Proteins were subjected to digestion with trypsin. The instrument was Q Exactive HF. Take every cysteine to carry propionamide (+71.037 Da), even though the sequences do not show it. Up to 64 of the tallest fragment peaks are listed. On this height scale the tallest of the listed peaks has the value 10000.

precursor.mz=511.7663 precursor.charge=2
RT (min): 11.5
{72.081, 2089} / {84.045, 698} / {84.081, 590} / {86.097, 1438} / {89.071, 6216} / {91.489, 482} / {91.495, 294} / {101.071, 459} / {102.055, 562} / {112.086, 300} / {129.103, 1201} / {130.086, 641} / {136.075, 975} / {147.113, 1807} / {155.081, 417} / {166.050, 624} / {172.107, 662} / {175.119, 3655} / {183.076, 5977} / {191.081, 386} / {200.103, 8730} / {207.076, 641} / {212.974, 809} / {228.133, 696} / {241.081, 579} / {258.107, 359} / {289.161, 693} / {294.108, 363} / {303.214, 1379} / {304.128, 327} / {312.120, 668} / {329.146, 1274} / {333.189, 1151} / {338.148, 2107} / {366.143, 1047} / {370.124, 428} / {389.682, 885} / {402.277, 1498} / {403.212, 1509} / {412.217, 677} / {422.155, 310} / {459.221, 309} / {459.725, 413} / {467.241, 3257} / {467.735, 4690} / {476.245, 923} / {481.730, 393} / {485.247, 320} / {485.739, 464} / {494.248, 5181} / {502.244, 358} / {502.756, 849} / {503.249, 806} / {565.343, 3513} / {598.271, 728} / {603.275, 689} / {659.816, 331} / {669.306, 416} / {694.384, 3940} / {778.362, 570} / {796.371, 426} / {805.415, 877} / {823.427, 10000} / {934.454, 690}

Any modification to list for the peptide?
No, nothing to report.

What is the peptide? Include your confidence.
- AQEEYVKR (prob. 99%)

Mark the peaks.
175.119 is y1 | 303.214 is y2 | 402.277 is y3 | 565.343 is y4 | 694.384 is y5 | 823.427 is y6 | 412.217 is y6++ | 476.245 is y7++ | 200.103 is b2 | 329.146 is b3 | 805.415 is y6-H2O | 403.212 is y6-H2O++ | 934.454 is y7-NH3 | 467.241 is y7-H2O++ | 467.735 is y7-NH3++ | 183.076 is b2-NH3 | 312.120 is b3-NH3 | 172.107 is a2 | 502.756 is parent-H2O++ | 503.249 is parent-NH3++ | 258.107 is internal-QE | 422.155 is internal-EEY | 72.081 is immonium V | 84.045 is immonium E-H2O | 84.081 is immonium K-NH3 | 101.071 is immonium Q | 102.055 is immonium E | 112.086 is immonium R-NH3 | 136.075 is immonium Y

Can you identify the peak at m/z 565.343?
The peak at m/z 565.343 is y4: the last 4 residues (YVKR), charge 1+.

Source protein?
Fructose-bisphosphate aldolase (ALDOA, A0ABI0NJ70), residues 405 to 412.

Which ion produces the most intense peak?
The peak at m/z 823.427 is y6: the last 6 residues (EEYVKR), charge 1+.

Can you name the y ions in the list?
y1, y2, y3, y4, y5, y6 and y7.